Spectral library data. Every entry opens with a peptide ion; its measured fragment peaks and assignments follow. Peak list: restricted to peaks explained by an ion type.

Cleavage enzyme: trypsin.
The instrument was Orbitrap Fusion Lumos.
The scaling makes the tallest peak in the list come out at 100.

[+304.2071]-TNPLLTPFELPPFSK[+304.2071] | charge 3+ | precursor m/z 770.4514
120.080 5 F immonium
215.138 1 int(LT)
217.133 18 int(PF-28)
245.128 26 int(PF)
277.118 3 int(FE)
305.213 5 cleaved tag
346.175 7 int(TPF)
374.170 38 int(PFE)
391.740 25 y4^2
406.261 9 b1
440.266 100 y5^2
451.319 16 y1
475.218 10 int(TPFE)
487.254 6 int(PFEL)
502.295 3 b2-18
520.304 54 b2
538.351 30 y2
617.359 5 b3
685.419 20 y3
702.446 14 a4
730.442 39 b4
782.472 38 y4
815.529 8 a5
843.524 45 b5
861.516 3 y5-18
879.524 86 y5
916.581 3 a6
926.561 13 b6-18
944.572 48 b6
992.609 4 y6
1317.739 6 b9
1430.824 3 b10
Probability correct: 0.99